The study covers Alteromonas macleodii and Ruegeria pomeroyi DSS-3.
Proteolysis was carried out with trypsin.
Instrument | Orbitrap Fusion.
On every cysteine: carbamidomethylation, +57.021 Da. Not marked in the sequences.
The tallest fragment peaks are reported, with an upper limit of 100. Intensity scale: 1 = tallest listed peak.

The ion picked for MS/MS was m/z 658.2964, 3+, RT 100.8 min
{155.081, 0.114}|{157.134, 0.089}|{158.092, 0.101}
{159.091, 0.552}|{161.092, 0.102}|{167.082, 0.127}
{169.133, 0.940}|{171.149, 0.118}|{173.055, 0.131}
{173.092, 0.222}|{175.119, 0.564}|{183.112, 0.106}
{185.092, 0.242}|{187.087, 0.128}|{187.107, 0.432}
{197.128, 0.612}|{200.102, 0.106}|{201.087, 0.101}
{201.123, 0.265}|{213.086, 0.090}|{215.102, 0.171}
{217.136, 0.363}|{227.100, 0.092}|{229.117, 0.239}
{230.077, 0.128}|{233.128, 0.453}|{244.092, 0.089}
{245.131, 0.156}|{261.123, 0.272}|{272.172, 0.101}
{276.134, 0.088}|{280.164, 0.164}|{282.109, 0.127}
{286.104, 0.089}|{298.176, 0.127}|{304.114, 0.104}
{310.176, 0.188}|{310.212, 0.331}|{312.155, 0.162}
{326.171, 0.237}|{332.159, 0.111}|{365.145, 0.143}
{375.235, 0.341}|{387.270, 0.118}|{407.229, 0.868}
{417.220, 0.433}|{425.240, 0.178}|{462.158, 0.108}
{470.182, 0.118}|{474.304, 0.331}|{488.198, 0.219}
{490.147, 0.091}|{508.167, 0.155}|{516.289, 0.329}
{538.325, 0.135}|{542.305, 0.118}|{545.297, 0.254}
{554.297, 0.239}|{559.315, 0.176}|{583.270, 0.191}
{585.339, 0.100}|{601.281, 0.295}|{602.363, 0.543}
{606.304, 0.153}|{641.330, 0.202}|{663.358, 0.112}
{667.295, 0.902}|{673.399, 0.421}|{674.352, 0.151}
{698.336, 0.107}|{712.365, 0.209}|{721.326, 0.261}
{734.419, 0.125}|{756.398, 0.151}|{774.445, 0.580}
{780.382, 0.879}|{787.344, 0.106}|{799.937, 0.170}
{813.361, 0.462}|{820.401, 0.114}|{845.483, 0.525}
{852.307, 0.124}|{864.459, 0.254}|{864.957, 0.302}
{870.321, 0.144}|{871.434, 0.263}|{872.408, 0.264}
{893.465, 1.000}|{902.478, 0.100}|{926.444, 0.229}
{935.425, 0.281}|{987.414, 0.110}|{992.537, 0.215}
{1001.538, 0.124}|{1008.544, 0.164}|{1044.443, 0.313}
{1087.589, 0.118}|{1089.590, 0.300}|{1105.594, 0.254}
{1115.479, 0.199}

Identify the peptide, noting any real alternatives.
TSDPSIWAAGDCASFPYK
Confidence: 99%

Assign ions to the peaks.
{"y_2": 310.176, "y_3": 407.229, "y_4": 554.297, "y_5": 641.330, "y_6": 712.365, "y_8": 987.414, "y_9": 1044.443, "y_10": 1115.479, "b_3": 304.114, "b_5": 488.198, "b_6": 601.281, "b_3-H2O": 286.104, "b_6-H2O": 583.270, "a_2": 161.092, "immonium W": 159.091}

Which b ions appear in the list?
b3, b5 and b6.